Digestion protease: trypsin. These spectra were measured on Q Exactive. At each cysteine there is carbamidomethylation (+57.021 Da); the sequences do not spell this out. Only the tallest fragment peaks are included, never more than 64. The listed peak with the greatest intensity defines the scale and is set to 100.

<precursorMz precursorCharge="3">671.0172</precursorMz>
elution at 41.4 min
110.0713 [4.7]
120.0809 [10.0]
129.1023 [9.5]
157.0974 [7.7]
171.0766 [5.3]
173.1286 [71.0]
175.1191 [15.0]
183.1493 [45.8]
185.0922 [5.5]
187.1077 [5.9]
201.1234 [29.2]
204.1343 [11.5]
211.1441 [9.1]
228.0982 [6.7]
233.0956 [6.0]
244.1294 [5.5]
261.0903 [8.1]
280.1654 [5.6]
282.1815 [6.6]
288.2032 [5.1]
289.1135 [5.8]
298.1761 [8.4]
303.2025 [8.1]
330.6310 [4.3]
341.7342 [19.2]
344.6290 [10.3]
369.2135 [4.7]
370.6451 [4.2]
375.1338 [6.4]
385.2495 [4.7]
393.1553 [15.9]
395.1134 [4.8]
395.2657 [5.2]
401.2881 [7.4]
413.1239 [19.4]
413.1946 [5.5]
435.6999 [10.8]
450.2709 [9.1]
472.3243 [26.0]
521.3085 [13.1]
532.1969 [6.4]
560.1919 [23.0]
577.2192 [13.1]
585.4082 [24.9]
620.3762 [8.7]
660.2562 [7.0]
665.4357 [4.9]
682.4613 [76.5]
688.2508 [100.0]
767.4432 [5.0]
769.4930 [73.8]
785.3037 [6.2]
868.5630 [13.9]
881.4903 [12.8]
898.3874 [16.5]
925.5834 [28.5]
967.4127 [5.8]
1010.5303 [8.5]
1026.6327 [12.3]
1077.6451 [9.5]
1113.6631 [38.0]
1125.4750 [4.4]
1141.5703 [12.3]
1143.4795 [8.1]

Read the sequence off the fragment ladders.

A precursor at m/z 671.0172 with charge 3+ means a neutral mass of 2010.030 Da.

y ladder as read from the C-terminus, with water plus a proton (19.018) as the base:
y1 175.1191: +156.1013 = R
y2 288.2032: +113.0841 = L/I
y3 401.2881: +113.0849 = L/I
y4 472.3243: +71.0362 = A
y5 585.4082: +113.0839 = L/I
y6 682.4613: +97.0531 = P
y7 769.4930: +87.0317 = S
y8 868.5630: +99.0700 = V
y9 925.5834: +57.0204 = G
y10 1026.6327: +101.0493 = T
y11 1113.6631: +87.0304 = S
The whole peptide (MH+) lies 897.37 above the last y ion, matching a gap (residues unknown)

b series read N-terminus first; origin at a proton (1.007):
b(n) 413.1239: +412.1166 = a gap (residues unknown)
b(n) 560.1919: +147.0680 = F
b(n) 688.2508: +128.0589 = Q
b(n) 785.3037: +97.0529 = P
b(n) 898.3874: +113.0837 = L/I
b(n) 1143.4795: +245.0921 = a mass that would fit M + N

Result: <gap 412.1166>FQPLSTGVSPLALLR, incomplete where a mass is shown. Read L as L or I.

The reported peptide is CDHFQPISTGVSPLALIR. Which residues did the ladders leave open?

C[Carbamidomethyl]DH weighs 412.117, for the gap of 412.1166.
Peptide mass: 2010.036 Da (calculated).

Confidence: 99%
Identified fragments: {"b5": 688.2508, "y6": 682.4613, "y7": 769.4930, "internal PI-CO": 183.1493, "y11": 1113.6631, "y9": 925.5834, "y4": 472.3243, "y5": 585.4082, "b4": 560.1919, "b3": 413.1239, "y6^2": 341.7342, "b7": 898.3874, "b6^2": 393.1553, "y1": 175.1191, "y8": 868.5630, "y10": 1026.6327, "b5^2": 344.6290, "imm F": 120.0809, "internal GV-CO": 129.1023, "internal PI": 211.1441, "internal PIS": 298.1761, "b10": 1143.4795, "internal GV": 157.0974, "y3": 401.2881, "a5": 660.2562, "internal PLA": 282.1815, "a4": 532.1969, "b6": 785.3037, "internal VS": 187.1077, "b8-H2O": 967.4127, "internal PIS-H2O": 280.1654, "internal GVS": 244.1294, "internal HFQ": 413.1946, "internal SP": 185.0922, "internal PLAL": 395.2657, "y2": 288.2032, "y6-NH3": 665.4357, "b3-H2O": 395.1134, "imm H": 110.0713, "y7^2": 385.2495, "internal SPLA": 369.2135, "b10-H2O": 1125.4750}
Further peaks fit a co-eluting peptide: TVMENFVAFVGK [z=2] - b2 201.1234, y2 204.1343, y3 303.2025, y4 450.2709, y5 521.3085, y6 620.3762, y7 767.4432, y8 881.4903, y9 1010.5303, y10 1141.5703